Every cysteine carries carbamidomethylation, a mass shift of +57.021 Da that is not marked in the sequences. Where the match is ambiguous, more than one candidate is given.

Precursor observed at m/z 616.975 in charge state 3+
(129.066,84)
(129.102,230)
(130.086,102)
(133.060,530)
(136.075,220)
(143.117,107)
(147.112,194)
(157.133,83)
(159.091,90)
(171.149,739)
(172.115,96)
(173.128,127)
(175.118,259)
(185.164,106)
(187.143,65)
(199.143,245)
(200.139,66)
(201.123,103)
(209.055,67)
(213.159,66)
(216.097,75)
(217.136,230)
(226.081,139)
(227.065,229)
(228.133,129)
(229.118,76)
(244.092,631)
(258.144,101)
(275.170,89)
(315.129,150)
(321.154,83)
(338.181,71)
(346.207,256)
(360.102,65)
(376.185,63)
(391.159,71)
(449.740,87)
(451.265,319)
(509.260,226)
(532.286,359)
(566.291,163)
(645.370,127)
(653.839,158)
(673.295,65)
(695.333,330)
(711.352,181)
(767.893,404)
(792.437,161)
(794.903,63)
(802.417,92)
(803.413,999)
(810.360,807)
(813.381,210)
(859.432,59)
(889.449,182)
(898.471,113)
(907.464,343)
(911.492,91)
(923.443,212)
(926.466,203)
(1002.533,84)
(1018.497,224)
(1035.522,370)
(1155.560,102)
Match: DQALDRNLIDEDLYR, probability 99%
PTMs: none | Molecular formula: C78H125N23O29 | Calculated monoisotopic mass: 1847.9014 Da | Backbone bonds with an ion: 12 of 14 | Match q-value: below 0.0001
Peak assignments:
136.08,imm Y
175.12,y1
200.14,internal NL-28
201.12,internal LD-28
216.10,a2
226.08,b2-18
227.07,b2-17
228.13,internal NL
229.12,internal LD
244.09,b2
315.13,b3
321.15,y2-17
338.18,y2
360.10,internal DED
451.27,y3
566.29,y4
653.84,y10^2
695.33,y5
711.35,y11^2
767.89,y12^2
794.90,y13-17^2
803.41,y13^2
810.36,y6
813.38,b7
898.47,a8
923.44,y7
926.47,b8
Probable co-eluting peptide: VVQDFLWAQK, 2+, precursor 617.34. Ions: y1 147.11, b2 199.14, y2 275.17, y3 346.21, y4 532.29, y5 645.37, y6 792.44, y7 907.46, y8 1035.52

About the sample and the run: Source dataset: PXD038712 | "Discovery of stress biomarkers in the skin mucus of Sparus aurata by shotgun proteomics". The sample derives from Sparus aurata. Conditions of this sample: material: skin mucus; treatment: hypoxia. Digested with trypsin. Tandem mass spectra were obtained on Q Exactive.